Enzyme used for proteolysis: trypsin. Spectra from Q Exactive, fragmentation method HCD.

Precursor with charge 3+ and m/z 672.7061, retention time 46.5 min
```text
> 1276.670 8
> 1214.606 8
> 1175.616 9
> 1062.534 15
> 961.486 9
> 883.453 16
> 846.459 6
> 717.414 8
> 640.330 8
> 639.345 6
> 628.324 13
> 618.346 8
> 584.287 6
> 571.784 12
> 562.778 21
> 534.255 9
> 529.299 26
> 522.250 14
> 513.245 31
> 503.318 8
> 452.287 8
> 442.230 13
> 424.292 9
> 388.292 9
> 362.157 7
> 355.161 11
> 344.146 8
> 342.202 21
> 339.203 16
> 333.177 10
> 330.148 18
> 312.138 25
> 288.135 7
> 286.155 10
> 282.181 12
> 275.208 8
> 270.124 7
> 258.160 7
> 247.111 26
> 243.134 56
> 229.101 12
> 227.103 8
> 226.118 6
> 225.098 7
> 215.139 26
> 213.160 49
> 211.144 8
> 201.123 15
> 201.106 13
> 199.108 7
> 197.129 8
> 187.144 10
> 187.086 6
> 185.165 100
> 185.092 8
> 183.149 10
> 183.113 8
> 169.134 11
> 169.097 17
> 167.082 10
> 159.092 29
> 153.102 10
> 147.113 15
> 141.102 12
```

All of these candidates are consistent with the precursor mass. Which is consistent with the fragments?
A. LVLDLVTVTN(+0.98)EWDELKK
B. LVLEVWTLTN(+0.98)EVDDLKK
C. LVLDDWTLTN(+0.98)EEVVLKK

B fits best. Ion types: b and y; matched: 4 for A, 12 for B and 4 for C.

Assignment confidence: 99%
Peaks accounted for: 147.11 is y1 +K; 275.21 is y2 +K; 388.29 is y3 +L; 503.32 is y4 +D; 618.35 is y5 +D; 717.41 is y6 +V; 846.46 is y7 +E; 961.49 is y8 +N(+0.98); 1062.53 is y9 +T; 1175.62 is y10 +L; 1276.67 is y11 +T; 213.16 is b2 +LV; 185.17 is a2; 342.20 is internal VLE; 344.15 is internal N(+0.98)EV; 159.09 is imm. W